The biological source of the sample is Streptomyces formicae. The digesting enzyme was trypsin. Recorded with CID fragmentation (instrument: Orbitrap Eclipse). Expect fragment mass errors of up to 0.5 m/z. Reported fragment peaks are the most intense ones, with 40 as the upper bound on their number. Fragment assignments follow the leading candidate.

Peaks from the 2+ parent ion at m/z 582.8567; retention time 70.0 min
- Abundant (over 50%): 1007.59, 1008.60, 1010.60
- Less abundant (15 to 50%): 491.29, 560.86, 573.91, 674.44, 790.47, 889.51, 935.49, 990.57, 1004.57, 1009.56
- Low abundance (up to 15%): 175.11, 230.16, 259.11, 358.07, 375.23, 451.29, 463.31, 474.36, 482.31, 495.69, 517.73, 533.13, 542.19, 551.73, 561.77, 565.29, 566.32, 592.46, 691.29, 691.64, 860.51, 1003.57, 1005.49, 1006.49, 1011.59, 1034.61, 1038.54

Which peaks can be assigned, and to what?
175.11 -> y1; 259.11 -> y2-NH3; 375.23 -> y3; 463.31 -> a1; 474.36 -> y4; 491.29 -> b1; 573.91 -> precursor-H2O++; 592.46 -> b2; 674.44 -> y6; 691.29 -> b3; 790.47 -> b4; 889.51 -> b5; 990.57 -> b6

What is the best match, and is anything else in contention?
[+304.2071]-WTVVVTR
Chance of being right: 99%

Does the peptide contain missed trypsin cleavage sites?
Missed cleavages: none.

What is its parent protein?
Viral protein TPX (KY5_3329c, A0A291QA24), residues 383 to 389.

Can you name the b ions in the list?
b1, b2, b3, b4, b5 and b6.

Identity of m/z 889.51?
m/z 889.51: b5, the first 5 residues (WTVVV), charge 1+.